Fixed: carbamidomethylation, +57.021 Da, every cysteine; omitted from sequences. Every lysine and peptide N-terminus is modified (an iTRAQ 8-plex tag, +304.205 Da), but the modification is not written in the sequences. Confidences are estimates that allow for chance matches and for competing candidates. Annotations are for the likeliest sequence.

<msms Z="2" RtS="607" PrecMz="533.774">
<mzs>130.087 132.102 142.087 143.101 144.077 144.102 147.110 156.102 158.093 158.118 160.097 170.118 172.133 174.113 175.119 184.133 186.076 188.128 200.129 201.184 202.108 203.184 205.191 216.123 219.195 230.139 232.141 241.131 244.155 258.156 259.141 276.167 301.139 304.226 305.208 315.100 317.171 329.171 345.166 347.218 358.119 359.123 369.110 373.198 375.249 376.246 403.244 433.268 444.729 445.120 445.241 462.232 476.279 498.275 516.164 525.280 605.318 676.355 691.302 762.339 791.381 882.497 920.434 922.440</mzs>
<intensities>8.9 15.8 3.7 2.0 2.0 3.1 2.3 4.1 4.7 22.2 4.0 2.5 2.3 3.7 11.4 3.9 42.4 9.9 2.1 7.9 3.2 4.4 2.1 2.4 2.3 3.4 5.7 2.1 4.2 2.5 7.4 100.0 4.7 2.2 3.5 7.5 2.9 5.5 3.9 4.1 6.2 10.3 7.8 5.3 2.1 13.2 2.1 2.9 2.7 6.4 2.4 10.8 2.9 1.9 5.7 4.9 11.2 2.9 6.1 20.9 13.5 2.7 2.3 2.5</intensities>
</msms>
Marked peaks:
- 276.167: y2
- 791.381: b6
- 376.246: b1
- 175.119: y1
- 605.318: b4
- 462.232: y4
- 359.123: internal GDAD
- 259.141: y2-NH3
- 691.302: y7
- 158.093: y1-NH3
- 305.208: cleaved tag
- 676.355: b5
- 433.268: b2
- 258.156: y2-H2O
ID: AGGDADTR 0.99
Modified residues: only the fixed ones
Molecular formula: C35[13C]7H71N14[15N]O17
Monoisotopic mass: 1065.5358 Da
Intensity explained: 42%
Bond coverage: 6 of 7
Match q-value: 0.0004
Protein match: Serine/threonine-protein phosphatase PGAM5, mitochondrial (Pgam5, Q562B5)
Observed mass: 1065.533 Da

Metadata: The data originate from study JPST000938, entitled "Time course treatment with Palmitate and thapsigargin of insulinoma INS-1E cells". Material from Rattus rattus was analysed. Cleavage enzyme: trypsin. Data were collected with HCD fragmentation on LTQ Orbitrap Velos.